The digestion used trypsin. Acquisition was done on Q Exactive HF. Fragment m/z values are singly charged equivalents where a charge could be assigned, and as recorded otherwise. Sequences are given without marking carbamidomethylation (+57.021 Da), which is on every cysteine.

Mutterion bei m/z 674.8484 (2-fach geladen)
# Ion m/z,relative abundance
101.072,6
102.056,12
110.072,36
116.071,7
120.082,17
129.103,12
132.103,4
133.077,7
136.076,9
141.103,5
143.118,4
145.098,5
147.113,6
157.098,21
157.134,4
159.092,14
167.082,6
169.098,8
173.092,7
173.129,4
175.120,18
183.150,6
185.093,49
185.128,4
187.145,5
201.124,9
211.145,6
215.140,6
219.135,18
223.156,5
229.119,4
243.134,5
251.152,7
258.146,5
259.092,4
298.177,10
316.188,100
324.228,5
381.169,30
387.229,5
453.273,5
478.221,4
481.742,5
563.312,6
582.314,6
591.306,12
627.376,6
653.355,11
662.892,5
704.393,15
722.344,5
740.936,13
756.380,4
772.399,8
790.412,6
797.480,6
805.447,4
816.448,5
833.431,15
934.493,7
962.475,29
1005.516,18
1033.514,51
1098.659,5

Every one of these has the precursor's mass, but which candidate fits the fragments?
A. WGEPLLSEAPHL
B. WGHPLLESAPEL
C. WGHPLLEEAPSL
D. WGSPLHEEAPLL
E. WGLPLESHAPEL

Pick C, WGHPLLEEAPSL. Tally of matched b and y ions: 1 for A, 6 for B, 12 for C, 1 for D and 1 for E.

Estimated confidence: 99%
Annotated peaks: y3 (316.19) | b9 (1033.51) | int PS (185.09) | imm(H) (110.07) | b3 (381.17) | b8 (962.48) | int PS-CO (157.10) | a9 (1005.52) | y2 (219.14) | b6 (704.39) | b7 (833.43) | imm(W) (159.09) | imm(E) (102.06) | b5 (591.31) | int PLLEEA (653.36) | y3-H2O (298.18) | y2-H2O (201.12) | int AP (169.10) | int PS-H2O (167.08) | int PL (211.15) | a5 (563.31) | int PL-CO (183.15) | int LE-CO (215.14) | int PLLEE (582.31) | int PLL (324.23) | y4 (387.23) | int LE (243.13) | int AP-CO (141.10) | int PLLE (453.27) | b8^2+ (481.74) | y1 (132.10) | b4 (478.22) | int EE (259.09)